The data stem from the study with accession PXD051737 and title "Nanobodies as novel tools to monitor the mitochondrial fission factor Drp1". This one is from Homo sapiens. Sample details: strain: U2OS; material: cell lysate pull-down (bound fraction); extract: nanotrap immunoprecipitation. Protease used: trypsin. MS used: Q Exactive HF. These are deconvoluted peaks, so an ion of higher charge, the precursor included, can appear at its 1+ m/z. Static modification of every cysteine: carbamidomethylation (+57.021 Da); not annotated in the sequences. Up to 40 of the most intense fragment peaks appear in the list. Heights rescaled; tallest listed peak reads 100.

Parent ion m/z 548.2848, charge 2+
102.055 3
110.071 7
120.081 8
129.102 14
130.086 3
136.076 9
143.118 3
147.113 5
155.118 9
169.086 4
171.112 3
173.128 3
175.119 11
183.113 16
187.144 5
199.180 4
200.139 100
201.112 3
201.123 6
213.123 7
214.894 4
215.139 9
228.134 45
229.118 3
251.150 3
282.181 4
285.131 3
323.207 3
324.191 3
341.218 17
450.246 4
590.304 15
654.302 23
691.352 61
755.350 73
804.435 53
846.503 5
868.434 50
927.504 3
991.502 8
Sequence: NLITGM(ox)FQR
Certainty: very high
Modified residues: oxidation on M6
Theoretical neutral mass: 1094.5543 Da
Precursor mass error: +0.7 ppm
Intensity explained: 78%
From protein: Elongation factor 1-gamma (EEF1G, P26641)
Organism: Homo sapiens
Neutral mass: 1094.555 Da
Specificity: one end was not made by the enzyme
Peak labels:
- imm(F), 120.081
- y1, 175.119
- IT-CO internal, 187.144
- a2, 200.139
- IT internal, 215.139
- b2, 228.134
- b3-H2O, 323.207
- b3-NH3, 324.191
- b3, 341.218
- y3, 450.246
- y5-CH4SO, 590.304
- y5, 654.302
- y6-CH4SO, 691.352
- y6, 755.350
- y7-CH4SO, 804.435
- y7, 868.434